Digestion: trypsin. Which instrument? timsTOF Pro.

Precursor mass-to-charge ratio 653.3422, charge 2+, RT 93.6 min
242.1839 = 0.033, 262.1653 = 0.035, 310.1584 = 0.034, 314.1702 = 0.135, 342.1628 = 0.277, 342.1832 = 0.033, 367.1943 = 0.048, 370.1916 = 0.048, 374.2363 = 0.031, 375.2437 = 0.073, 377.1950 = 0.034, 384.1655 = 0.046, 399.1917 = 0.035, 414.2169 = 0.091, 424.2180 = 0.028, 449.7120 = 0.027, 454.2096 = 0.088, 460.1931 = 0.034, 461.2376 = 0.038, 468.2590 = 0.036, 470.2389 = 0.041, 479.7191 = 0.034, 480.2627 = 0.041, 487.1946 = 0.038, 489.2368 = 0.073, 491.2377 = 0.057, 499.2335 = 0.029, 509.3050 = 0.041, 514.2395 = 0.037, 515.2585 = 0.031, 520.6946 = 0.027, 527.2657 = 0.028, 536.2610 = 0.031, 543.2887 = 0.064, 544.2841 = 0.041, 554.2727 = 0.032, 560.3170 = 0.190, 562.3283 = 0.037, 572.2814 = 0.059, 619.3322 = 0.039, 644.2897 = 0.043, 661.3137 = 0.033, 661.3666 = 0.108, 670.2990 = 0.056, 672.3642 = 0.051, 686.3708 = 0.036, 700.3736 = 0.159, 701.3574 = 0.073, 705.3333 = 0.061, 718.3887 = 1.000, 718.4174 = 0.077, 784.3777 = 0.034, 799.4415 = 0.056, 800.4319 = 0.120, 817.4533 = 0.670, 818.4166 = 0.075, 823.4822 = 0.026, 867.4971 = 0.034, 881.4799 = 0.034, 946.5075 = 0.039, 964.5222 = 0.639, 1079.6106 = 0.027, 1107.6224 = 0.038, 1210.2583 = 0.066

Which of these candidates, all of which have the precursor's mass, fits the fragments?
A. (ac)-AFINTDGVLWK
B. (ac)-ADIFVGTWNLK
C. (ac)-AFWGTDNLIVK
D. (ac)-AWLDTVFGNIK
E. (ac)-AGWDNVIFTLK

B
Per candidate, the matched b and y ions number 0 for A, 8 for B, 0 for C, 1 for D and 0 for E.

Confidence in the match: 99%
Peaks accounted for: 374.2363 = y3 | 560.3170 = y4 | 661.3666 = y5 | 718.3887 = y6 | 817.4533 = y7 | 964.5222 = y8 | 342.1628 = b3 | 489.2368 = b4 | 242.1839 = y2-H2O | 543.2887 = y4-NH3 | 700.3736 = y6-H2O | 701.3574 = y6-NH3 | 799.4415 = y7-H2O | 800.4319 = y7-NH3 | 946.5075 = y8-H2O | 314.1702 = a3 | 461.2376 = a4 | 515.2585 = int. TWNL